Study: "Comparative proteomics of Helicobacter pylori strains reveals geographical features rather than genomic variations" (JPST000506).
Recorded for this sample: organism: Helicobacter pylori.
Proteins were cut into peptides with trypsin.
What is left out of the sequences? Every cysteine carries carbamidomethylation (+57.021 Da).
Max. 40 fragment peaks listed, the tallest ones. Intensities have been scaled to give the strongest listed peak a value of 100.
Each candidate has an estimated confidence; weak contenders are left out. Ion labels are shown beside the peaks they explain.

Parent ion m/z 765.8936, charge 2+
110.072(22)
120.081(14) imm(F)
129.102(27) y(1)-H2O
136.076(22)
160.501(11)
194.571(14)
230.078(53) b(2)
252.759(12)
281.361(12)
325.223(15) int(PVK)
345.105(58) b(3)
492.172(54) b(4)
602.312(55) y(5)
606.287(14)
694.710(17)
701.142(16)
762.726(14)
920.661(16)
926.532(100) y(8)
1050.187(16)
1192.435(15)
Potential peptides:
1) NDDFLPVKPTEQK (0.90)
PTMs: none | Elemental formula: C68H107N17O23 | Mass error: +0.0 ppm | Bonds covered: 5 of 12 | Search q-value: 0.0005 | Source protein: Cell division protein FtsA (ftsA, A0AAE7TR08) | Position in protein: 472-484 | Species: Helicobacter pylori